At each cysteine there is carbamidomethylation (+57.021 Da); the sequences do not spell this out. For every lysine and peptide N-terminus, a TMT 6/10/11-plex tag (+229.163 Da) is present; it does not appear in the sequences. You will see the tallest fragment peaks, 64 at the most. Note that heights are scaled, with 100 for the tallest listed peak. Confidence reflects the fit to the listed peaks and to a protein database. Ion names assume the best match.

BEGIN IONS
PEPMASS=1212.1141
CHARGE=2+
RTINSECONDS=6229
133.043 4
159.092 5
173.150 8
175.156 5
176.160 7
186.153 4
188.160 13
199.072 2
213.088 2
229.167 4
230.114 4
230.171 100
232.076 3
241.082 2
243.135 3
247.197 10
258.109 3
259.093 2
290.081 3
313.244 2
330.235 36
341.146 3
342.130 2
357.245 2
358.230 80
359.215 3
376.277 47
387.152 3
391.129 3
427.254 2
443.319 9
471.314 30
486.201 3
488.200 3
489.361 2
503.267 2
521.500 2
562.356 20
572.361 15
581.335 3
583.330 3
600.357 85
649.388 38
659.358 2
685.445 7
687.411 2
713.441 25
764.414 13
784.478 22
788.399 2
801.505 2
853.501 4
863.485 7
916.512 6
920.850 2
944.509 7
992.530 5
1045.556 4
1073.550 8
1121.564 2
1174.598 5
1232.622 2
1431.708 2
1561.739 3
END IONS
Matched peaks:
m/z 376.277: y1 +K
m/z 562.356: y2 +W
m/z 649.388: y3 +S
m/z 764.414: y4 +D
m/z 863.485: y5 +V
m/z 992.530: y6 +E
m/z 1121.564: y7 +E
m/z 358.230: b1 +Q
m/z 471.314: b2 +L
m/z 600.357: b3 +E
m/z 713.441: b4 +L
m/z 784.478: b5 +A
m/z 944.509: b6 +C
m/z 1073.550: b7 +E
m/z 1174.598: b8 +T
m/z 1431.708: b10 +QE
m/z 583.330: b3-17
m/z 330.235: a1
m/z 443.319: a2
m/z 572.361: a3
m/z 685.445: a4
m/z 916.512: a6
m/z 1045.556: a7
m/z 230.114: internal TQ
m/z 232.076: internal AC
m/z 241.082: internal EE-18
m/z 243.135: internal LE
m/z 258.109: internal QE
m/z 259.093: internal EE
m/z 290.081: internal CE
m/z 387.152: internal QEE
m/z 391.129: internal CET
m/z 427.254: internal LELA
m/z 488.200: internal ETQE
m/z 133.043: imm C(cam)
m/z 159.092: imm W
m/z 230.171: whole tag
Rank 1: QLELACETQEEVDSWK - 0.99
Calculated monoisotopic mass: 2422.2092 Da; Error: +1.8 ppm; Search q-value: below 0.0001; Source protein: Dynamin-1 (Dnm1, P39053); Protein positions: 602-617; Protein's organism: Mus musculus; Order taken from the database: none

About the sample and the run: Taxonomy: Mus musculus. Experimental condition: material: spinal cord, Triton X-100 insoluble fraction; extract: 0.5% Triton X-100 insoluble fraction. Peptides were generated by digestion with trypsin. The measurements were made on Orbitrap Fusion Lumos.